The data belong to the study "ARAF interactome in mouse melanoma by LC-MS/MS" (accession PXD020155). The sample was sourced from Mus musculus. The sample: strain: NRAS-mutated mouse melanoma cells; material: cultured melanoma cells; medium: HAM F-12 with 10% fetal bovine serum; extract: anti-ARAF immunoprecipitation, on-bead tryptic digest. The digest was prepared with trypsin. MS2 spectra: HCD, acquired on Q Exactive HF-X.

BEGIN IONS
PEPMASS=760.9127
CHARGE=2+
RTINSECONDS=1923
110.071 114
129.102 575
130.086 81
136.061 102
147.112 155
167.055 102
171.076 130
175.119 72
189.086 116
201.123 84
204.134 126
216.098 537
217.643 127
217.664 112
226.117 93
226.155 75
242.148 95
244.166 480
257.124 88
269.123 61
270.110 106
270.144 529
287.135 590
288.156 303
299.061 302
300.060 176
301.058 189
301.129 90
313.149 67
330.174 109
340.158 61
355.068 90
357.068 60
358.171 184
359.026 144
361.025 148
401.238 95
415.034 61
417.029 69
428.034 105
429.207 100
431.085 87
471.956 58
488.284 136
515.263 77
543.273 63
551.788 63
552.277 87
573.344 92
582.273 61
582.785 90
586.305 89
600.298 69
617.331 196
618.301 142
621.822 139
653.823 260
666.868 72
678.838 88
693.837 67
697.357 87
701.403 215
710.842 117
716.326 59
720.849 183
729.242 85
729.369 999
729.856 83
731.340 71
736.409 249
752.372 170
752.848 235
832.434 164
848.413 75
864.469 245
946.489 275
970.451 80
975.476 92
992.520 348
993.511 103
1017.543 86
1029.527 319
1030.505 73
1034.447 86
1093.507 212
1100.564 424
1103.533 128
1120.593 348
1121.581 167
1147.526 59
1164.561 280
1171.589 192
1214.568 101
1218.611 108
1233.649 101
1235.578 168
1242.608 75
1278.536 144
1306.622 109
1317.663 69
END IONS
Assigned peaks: 147.112 y1 +K; 204.134 y2 +G; 573.344 y5 +NRV; 736.409 y6 +Y; 864.469 y7 +Q; 992.520 y8 +Q; 1120.593 y9 +Q; 1233.649 y10 +L; 617.331 y10++; 666.868 y11++ +V; 189.086 b2 +ST; 288.156 b3 +V; 401.238 b4 +L; 1218.611 b10; 129.102 y1-H2O; 130.086 y1-NH3; 552.277 y9-NH3++; 171.076 b2-H2O; 270.144 b3-H2O
Top hit: STVLQQQYNRVGK
Match probability: 99%
Other candidates: -
Calculated mass: 1519.8107 Da
Explained intensity: 25%
Backbone bonds with an ion: 10 of 12
Protein match: Talin-1 (Tln1, P26039)
Residues: 429-441
Organism: Mus musculus
Residues the ladder does not order: S1-T2, N9-R10
Probably co-isolated: TNAAAM(ox)NMGRPFPK, charge 2, m/z 761.37; its peaks: 216.098 b2; 244.166 y2; 287.135 b3; 358.171 b4; 429.207 b5; 488.284 y4; 701.403 y6; 946.489 y8; 1034.447 b10; 1164.561 y10